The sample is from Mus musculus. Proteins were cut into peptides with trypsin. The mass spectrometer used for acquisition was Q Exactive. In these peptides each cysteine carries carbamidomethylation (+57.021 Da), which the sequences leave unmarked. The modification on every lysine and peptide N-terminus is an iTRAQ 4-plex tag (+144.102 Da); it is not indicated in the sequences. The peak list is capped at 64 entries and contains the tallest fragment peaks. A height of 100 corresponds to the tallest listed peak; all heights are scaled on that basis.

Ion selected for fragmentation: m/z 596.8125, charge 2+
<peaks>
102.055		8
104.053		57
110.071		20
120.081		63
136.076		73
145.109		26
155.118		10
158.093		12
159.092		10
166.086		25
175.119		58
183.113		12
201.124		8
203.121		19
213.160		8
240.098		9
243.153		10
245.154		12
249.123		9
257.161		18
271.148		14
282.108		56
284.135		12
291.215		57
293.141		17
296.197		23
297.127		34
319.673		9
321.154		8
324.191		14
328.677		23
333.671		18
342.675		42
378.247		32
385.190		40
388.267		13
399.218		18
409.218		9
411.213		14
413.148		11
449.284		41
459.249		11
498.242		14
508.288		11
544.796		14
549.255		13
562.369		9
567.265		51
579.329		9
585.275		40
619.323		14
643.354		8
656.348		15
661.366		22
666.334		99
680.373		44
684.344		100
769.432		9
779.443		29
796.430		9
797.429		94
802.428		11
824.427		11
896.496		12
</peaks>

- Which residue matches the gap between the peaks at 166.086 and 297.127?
  Spacing 131.041 -> methionine (M), residue mass 131.040.

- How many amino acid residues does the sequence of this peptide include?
  A total of 9 residues.

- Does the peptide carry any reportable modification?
  None.

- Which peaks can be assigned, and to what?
  y1+ +F at 166.086 | y2+ +M at 297.127 | b2+ +EH at 411.213 | b3+ +S at 498.242 | b4+ +S at 585.275 | b4++ at 293.141 | b5+ +V at 684.344 | b5++ at 342.675 | b6+ +L at 797.429 | b6++ at 399.218 | b7+ +V at 896.496 | b4-H2O+ at 567.265 | b4-H2O++ at 284.135 | b5-H2O+ at 666.334 | b5-H2O++ at 333.671 | a5+ at 656.348 | a6+ at 769.432 | int(VL) at 213.160 | imm E at 102.055 | imm M at 104.053 | imm H at 110.071 | imm F at 120.081 | tag ion at 145.109

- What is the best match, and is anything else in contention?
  {"EHSSVLVMF": 0.99}